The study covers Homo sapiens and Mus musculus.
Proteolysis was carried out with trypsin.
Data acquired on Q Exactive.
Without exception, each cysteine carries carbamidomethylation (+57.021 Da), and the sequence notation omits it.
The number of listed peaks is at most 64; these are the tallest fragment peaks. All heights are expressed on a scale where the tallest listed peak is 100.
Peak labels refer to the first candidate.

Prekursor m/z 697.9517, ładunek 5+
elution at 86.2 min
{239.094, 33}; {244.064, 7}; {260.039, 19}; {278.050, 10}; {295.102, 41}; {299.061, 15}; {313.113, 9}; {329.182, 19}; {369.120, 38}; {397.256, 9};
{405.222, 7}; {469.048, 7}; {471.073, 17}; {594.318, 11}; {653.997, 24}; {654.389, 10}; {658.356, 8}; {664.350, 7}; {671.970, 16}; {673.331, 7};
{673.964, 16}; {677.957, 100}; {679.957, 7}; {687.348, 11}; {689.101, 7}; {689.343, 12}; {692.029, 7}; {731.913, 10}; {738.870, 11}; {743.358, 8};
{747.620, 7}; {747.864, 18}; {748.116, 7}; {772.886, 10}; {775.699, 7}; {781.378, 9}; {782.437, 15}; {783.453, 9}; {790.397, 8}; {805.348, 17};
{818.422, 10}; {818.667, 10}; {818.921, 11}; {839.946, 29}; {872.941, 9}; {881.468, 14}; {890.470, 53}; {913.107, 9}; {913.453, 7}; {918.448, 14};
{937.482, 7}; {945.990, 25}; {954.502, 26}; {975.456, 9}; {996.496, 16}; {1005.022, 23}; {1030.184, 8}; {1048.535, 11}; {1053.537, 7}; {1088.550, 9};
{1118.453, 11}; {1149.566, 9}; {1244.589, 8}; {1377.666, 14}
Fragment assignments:
y16++ 890.470
y15++ 839.946
y17++ 954.502
y17-NH3++ 945.990
y18++ 1005.022
b3 329.182
y27+++ 996.496
y14++ 782.437
y16-H2O++ 881.468
y25+++ 918.448
y19++ 1048.535
y13++ 731.913
y3 397.256
y21++ 1149.566
AVPH internal 405.222
Top hit: SQLAVPHPETQDSSTQTDTSHSGITNKLQHLK, good
Modifications: none; Intensity explained: 29%; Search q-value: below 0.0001; Protein match: Sperm-associated antigen 5 (SPAG5, Q96R06); Protein positions: 457-488; Species: Homo sapiens; Order not shown by the fragments: S1-L3, A4-V5, P6-H7, P8-Q11, D12-S13, S20-Q29, H30-K32